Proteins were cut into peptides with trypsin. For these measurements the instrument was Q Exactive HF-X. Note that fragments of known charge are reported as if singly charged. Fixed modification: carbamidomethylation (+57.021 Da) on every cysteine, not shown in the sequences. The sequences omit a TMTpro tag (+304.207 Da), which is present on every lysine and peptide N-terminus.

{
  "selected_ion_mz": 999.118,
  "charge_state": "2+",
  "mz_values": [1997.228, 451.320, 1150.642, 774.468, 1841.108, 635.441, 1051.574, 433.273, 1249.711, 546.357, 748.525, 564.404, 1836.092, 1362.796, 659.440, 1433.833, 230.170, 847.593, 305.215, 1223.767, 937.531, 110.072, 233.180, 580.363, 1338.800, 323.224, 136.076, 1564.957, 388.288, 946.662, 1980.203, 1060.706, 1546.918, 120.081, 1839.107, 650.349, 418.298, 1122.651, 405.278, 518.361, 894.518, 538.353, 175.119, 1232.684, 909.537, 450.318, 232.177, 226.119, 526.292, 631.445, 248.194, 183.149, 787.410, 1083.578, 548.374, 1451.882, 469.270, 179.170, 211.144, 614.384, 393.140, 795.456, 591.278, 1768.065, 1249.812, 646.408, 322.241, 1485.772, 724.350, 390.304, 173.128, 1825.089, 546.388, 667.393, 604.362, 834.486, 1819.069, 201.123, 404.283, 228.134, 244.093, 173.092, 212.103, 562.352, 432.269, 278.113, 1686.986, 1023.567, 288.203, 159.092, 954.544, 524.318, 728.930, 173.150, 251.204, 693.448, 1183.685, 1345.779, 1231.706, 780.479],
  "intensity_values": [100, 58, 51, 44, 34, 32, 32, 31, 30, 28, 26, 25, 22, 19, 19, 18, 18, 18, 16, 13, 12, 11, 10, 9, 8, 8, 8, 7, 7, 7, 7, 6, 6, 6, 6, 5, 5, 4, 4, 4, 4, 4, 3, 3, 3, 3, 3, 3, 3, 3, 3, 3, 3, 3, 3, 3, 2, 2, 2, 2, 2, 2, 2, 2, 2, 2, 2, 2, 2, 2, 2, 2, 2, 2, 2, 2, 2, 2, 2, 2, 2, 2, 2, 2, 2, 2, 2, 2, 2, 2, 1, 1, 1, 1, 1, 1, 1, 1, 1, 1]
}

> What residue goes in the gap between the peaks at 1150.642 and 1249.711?
Gap of 99.069 observed, consistent with residue mass 99.068 for valine (V).

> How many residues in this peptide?
Length: 12 residues.

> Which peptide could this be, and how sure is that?
1. QLLDYNVVLALK - confident

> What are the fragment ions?
m/z 136.08: imm Y
m/z 278.11: internal YN
m/z 305.22: whole tag
m/z 393.14: internal DYN
m/z 405.28: a1
m/z 433.27: b1
m/z 451.32: y1
m/z 518.36: a2
m/z 546.36: b2
m/z 564.40: y2
m/z 631.45: a3
m/z 635.44: y3
m/z 659.44: b3
m/z 748.53: y4
m/z 774.47: b4
m/z 847.59: y5
m/z 909.54: a5
m/z 937.53: b5
m/z 946.66: y6
m/z 1051.57: b6
m/z 1060.71: y7
m/z 1122.65: a7
m/z 1150.64: b7
m/z 1223.77: y8
m/z 1231.71: b8-H2O
m/z 1232.68: b8-NH3
m/z 1249.71: b8
m/z 1338.80: y9
m/z 1345.78: b9-NH3
m/z 1362.80: b9
m/z 1433.83: b10
m/z 1451.88: y10
m/z 1546.92: b11
m/z 1564.96: y11
m/z 1997.23: prec

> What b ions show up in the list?
b1, b2, b3, b4, b5, b6, b7, b8, b9, b10 and b11.

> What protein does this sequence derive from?
ELMO domain-containing protein 2 (ELMOD2, A0A9F5J0T3), residues 282 to 293.